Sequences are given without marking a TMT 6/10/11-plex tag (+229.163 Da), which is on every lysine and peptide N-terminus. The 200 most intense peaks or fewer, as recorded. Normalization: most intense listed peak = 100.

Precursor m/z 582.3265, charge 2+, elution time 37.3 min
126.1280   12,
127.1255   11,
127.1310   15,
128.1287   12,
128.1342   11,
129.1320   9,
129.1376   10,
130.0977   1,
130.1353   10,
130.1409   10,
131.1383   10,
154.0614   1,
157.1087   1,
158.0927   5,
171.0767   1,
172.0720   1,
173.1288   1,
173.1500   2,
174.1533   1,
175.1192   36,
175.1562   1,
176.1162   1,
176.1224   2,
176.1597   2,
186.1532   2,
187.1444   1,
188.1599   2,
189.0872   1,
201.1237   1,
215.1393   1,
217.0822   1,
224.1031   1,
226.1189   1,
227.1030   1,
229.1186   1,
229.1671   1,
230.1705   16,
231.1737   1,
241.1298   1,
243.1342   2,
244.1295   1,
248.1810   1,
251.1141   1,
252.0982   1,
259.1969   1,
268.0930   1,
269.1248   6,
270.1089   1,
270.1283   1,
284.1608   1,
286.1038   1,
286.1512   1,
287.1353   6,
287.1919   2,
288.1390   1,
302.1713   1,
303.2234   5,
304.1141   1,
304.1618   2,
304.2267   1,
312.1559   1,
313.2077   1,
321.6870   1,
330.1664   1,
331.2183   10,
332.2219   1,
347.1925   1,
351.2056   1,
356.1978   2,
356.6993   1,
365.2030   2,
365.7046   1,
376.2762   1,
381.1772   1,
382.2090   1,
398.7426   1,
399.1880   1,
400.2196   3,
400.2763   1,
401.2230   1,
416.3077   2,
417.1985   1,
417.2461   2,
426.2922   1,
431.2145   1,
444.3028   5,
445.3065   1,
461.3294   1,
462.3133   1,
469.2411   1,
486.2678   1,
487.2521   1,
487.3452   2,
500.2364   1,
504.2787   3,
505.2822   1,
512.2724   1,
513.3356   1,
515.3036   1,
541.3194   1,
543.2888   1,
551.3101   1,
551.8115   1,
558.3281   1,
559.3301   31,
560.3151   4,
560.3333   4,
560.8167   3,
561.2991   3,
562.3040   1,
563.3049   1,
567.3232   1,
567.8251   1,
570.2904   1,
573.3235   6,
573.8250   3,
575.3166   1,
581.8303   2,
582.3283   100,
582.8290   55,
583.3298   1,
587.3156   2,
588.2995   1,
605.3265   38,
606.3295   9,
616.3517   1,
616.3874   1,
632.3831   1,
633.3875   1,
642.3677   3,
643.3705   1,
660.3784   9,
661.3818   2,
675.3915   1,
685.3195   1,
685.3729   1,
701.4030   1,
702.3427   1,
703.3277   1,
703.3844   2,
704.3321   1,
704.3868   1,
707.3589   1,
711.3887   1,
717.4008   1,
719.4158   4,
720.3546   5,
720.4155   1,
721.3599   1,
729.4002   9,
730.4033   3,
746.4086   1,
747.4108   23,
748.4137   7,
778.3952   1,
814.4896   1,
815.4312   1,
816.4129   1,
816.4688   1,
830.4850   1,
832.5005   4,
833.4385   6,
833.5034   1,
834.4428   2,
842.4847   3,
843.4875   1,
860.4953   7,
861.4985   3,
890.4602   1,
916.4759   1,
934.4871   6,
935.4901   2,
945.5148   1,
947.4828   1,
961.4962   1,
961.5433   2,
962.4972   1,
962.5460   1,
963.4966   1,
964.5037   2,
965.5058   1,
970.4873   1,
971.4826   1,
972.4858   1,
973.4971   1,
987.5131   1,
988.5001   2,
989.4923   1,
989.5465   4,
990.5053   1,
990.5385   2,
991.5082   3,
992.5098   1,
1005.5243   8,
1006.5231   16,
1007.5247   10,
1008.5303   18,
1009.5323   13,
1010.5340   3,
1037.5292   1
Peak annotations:
582.3283,precursor++
582.8290,precursor++ 13C
605.3265,y5+
175.1192,y1+
559.3301,b3+
747.4108,b5+
230.1705,whole tag
127.1310,reporter ion
126.1280,reporter ion
128.1287,reporter ion
127.1255,reporter ion
128.1342,reporter ion
129.1376,reporter ion
131.1383,reporter ion
130.1353,reporter ion
331.2183,b1+
130.1409,reporter ion
729.4002,b5-H2O+
129.1320,reporter ion
660.3784,b4+
606.3295,y5+ 13C
860.4953,b6+
748.4137,b5+ 13C
573.3235,precursor-H2O++
833.4385,y7+
287.1353,y2-NH3+
444.3028,b2+
158.0927,y1-NH3+
720.3546,y6+
303.2234,a1+
560.3333,b3+ 13C
989.5465,b7+
832.5005,a6+
719.4158,a5+
573.8250,precursor-H2O++ 13C
642.3677,b4-H2O+
504.2787,y4+
842.4847,b6-H2O+
400.2196,y3-NH3+
861.4985,b6+ 13C
730.4033,b5-H2O+ 13C
304.1618,y2+
834.4428,y7+ 13C
243.1342,internal LE
661.3818,b4+ 13C
587.3156,y5-H2O+
176.1224,y1+ 13C
961.5433,a7+
416.3077,a2+
417.2461,y3+
330.1664,internal LDT
215.1393,internal LE-CO
833.5034,a6+ 13C
583.3298,precursor++ 13C2
721.3599,y6+ 13C
703.3277,y6-NH3+
284.1608,internal TSL-H2O
720.4155,a5+ 13C
632.3831,a4+
173.1288,internal SL-CO
843.4875,b6-H2O+ 13C
487.2521,y4-NH3+
588.2995,y5-NH3+
201.1237,internal SL
286.1038,internal DTS-H2O
231.1737,whole tag 13C
157.1087,y1-H2O+
332.2219,b1+ 13C
431.2145,internal TSLE
445.3065,b2+ 13C
643.3705,b4-H2O+ 13C
962.5460,a7+ 13C
229.1186,internal LD
426.2922,b2-H2O+
417.1985,internal LDTS
541.3194,b3-H2O+
244.1295,y4-NH3++
505.2822,y4+ 13C
312.1559,internal LDT-H2O
702.3427,y6-H2O+
288.1390,y2-NH3+ 13C
189.0872,internal TS
302.1713,internal TSL
401.2230,y3-NH3+ 13C
304.1141,internal DTS
217.0822,internal DT
486.2678,y4-H2O+
171.0767,internal TS-H2O
816.4129,y7-NH3+
304.2267,a1+ 13C
815.4312,y7-H2O+
286.1512,y2-H2O+
704.3321,y6-NH3+ 13C
633.3875,a4+ 13C
Interpretation: TLDTSLER
Assignment confidence: very high, 99%
Mods: only the fixed ones | Chemical formula: C46[13C]4H87N12[15N]O18 | Bonds covered: 7 of 7 | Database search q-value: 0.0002 | Protein: Ryanodine receptor (RyR, Q24498) | Residues: 1455-1462 | Protein's organism: Drosophila melanogaster | Measured neutral mass: 1162.638 Da

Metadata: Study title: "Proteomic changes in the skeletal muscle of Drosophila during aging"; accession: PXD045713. This one is from Drosophila melanogaster. Conditions of this sample: run type: fraction series; strain: w1118; material: thorax (skeletal muscle), male; mixed conditions: age 1 week and 8 weeks; fraction: 9. enzyme=trypsin. Precursors were fragmented using HCD; instrument: Orbitrap Fusion.